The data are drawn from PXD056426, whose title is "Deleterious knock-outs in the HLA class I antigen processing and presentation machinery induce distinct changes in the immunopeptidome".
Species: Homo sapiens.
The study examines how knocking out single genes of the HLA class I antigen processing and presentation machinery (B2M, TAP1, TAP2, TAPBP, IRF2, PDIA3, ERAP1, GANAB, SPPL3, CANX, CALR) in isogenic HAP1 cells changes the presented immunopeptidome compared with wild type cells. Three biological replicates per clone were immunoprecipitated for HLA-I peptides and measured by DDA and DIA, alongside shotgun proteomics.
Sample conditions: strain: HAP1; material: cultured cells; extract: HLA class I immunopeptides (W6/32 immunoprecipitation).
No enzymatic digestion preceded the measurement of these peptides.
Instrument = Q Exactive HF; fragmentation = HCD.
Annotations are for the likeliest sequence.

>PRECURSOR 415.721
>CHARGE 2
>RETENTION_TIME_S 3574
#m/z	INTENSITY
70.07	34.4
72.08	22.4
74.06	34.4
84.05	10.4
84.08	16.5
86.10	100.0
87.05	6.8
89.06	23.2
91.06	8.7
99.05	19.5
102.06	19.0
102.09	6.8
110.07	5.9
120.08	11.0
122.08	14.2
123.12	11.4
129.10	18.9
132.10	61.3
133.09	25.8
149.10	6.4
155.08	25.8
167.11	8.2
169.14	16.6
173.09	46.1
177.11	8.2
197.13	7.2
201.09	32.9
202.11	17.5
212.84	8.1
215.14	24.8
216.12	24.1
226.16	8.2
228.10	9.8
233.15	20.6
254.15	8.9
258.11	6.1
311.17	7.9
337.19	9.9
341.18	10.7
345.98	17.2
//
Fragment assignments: 132.10 is y1, 233.15 is y2, 201.09 is b2, 258.11 is b3, 215.14 is y2-H2O, 173.09 is a2, 155.08 is int. GP, 169.14 is int. PV-CO, 197.13 is int. PV, 254.15 is int. GPV, 311.17 is int. GPVG, 341.18 is int. PVGS, 70.07 is imm. P, 72.08 is imm. V, 74.06 is imm. T, 84.05 is imm. E-H2O, 86.10 is imm. L/I, 102.06 is imm. E
Interpretation: AEGPVGSTL
Confidence: 90%
Alternatives: AEGELQAL (confidence 5%)
Calculated mass: 829.4181 Da
Share of listed intensity explained: 63%
Bonds covered: 4 of 8
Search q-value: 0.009
Protein: Caskin-2 (CASKIN2, Q8WXE0)
Taxon: Homo sapiens
Neutral mass: 829.427 Da
Order not shown by the fragments: A1-E2, P4-S7